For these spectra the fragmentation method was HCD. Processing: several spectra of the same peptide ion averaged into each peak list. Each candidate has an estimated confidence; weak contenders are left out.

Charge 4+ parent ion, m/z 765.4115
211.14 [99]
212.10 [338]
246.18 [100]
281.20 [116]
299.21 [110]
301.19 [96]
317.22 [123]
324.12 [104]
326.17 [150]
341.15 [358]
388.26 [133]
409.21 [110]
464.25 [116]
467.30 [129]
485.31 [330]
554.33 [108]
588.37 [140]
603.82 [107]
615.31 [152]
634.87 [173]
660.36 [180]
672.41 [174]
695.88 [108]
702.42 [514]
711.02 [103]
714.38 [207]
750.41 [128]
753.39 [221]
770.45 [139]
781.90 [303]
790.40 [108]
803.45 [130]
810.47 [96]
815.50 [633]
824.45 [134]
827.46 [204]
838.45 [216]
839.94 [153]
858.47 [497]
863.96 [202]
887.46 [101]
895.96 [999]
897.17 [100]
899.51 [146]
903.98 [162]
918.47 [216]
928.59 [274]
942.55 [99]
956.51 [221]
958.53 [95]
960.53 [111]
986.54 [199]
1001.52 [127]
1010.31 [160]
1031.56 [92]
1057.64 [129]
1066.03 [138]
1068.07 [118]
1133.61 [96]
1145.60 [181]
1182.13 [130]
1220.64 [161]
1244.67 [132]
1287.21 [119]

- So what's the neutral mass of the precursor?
  The expression (m/z − 1.00728) × 4 evaluates to 3057.617 Da.

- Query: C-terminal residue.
  Lysine, K.

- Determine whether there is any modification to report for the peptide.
  Yes, oxidation on M8.

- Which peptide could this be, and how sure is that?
  KLQQYREM[+15.9949]LIADGIDPNELLNSLAAVK
ID confidence: 99%
Other contenders: n/a

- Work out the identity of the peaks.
  y2 246.18 | y3 317.22 | y4 388.26 | y6 588.37 | y7 702.42 | y8 815.50 | y9 928.59 | y12²⁺ 634.87 | b9²⁺ 603.82 | b10²⁺ 660.36 | b11²⁺ 695.88 | b11³⁺ 464.25 | b12²⁺ 753.39 | b13²⁺ 781.90 | b14²⁺ 838.45 | b15²⁺ 895.96 | b18²⁺ 1066.03 | b18³⁺ 711.02 | y3-H2O 299.21 | b15-NH3²⁺ 887.46 | internal PN 212.10 | internal IDP 326.17 | internal PNE 341.15

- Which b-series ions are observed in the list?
  b9, b10, b11, b12, b13, b14, b15 and b18.

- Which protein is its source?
  DNA-binding protein H-NS (hns, P0ACF8), residues 57 to 83.

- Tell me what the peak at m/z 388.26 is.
  Peak at m/z 388.26, assigned y4: the last 4 residues (AAVK), charge 1+.